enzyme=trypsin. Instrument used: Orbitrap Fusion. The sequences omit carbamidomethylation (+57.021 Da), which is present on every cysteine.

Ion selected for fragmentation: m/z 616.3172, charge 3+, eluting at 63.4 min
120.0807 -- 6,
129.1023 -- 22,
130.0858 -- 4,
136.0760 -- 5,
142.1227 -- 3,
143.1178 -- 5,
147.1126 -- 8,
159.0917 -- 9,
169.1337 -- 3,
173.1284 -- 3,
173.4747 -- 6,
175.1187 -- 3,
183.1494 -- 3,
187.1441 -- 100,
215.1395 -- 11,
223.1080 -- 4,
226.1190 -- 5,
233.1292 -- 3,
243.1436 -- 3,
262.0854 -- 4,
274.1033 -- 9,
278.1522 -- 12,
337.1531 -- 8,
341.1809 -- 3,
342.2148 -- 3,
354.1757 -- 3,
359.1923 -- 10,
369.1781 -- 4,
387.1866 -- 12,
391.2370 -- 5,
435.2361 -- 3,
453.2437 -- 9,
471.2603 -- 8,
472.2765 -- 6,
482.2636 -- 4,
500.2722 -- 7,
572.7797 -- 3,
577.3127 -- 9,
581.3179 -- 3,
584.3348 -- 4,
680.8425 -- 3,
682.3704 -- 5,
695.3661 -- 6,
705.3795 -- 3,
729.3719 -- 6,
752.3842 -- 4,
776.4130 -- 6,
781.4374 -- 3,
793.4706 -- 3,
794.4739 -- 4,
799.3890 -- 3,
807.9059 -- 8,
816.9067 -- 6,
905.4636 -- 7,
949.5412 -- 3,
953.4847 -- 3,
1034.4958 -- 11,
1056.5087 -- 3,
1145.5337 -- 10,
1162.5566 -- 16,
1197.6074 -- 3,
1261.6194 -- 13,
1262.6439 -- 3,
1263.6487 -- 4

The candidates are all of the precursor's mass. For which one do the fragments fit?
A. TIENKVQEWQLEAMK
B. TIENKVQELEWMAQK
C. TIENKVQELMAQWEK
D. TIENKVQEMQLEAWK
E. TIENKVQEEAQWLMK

Answer E: TIENKVQEEAQWLMK.

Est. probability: 0.99
Peak assignments: y1 = 147.1126, y2 = 278.1522, y3 = 391.2370, y4 = 577.3127, y5 = 705.3795, y6 = 776.4130, y7 = 905.4636, y8 = 1034.4958, y9 = 1162.5566, y10 = 1261.6194, y11(2+) = 695.3661, y12(2+) = 752.3842, y13(2+) = 816.9067, b2 = 215.1395, y1-H2O = 129.1023, y1-NH3 = 130.0858, y9-NH3 = 1145.5337, y9-H2O(2+) = 572.7797, y13-H2O(2+) = 807.9059, a2 = 187.1441, internal NK = 243.1436, internal NKV = 342.2148, imm(W) = 159.0917